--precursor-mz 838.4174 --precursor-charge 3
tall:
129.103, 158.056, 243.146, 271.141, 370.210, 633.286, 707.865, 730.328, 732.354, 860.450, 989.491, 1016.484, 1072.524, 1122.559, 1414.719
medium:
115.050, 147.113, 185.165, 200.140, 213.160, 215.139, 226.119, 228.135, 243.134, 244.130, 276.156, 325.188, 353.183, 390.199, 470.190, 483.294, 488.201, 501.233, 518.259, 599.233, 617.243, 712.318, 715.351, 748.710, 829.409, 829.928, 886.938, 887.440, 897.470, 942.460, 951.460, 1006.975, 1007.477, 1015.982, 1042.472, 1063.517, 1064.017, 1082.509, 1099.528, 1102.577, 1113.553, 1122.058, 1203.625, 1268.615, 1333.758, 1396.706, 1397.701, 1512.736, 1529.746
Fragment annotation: 129.10 = y1-H2O; 147.11 = y1; 185.17 = IV-CO internal; 213.16 = IV internal; 215.14 = TL internal; 243.13 = a2; 244.13 = DK internal; 276.16 = y2; 390.20 = y3; 488.20 = EDKD internal; 501.23 = y4-NH3; 518.26 = y4; 633.29 = y5; 707.87 = y12++; 715.35 = y18+++; 732.35 = y6; 860.45 = y7; 886.94 = y15++; 887.44 = y15++ M+1; 942.46 = y16-H2O++; 951.46 = y16++; 989.49 = y8; 1006.98 = y17-H2O++; 1007.48 = y17-NH3++; 1015.98 = y17++; 1016.48 = y17++ M+1; 1063.52 = y18-H2O++; 1064.02 = y18-NH3++; 1072.52 = y18++; 1102.58 = y9; 1113.55 = y19-NH3++; 1122.06 = y19++; 1122.56 = y19++ M+1; 1203.63 = y10; 1396.71 = y12-H2O; 1397.70 = y12-NH3; 1414.72 = y12; 1529.75 = y13
Suggested sequence: [+42.0106]-N[+0.9840]IVLEEDKDPNTLEKVDQNEK (99%)
Mods: acetylation on the N-terminus and deamidation on N1; Order not fixed by the main ion series: N1-I2, D7-K8, P10-N11

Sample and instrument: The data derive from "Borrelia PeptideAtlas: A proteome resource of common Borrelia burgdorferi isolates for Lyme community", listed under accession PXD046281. Sample: Borreliella burgdorferi. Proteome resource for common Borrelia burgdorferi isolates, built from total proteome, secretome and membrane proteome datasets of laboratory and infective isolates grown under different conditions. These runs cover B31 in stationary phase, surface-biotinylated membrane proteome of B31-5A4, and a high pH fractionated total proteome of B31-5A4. Experimental condition: run type: fraction series; strain: B31-5A4; extract: total proteome, high pH reversed-phase fractionation; fraction: fraction 7.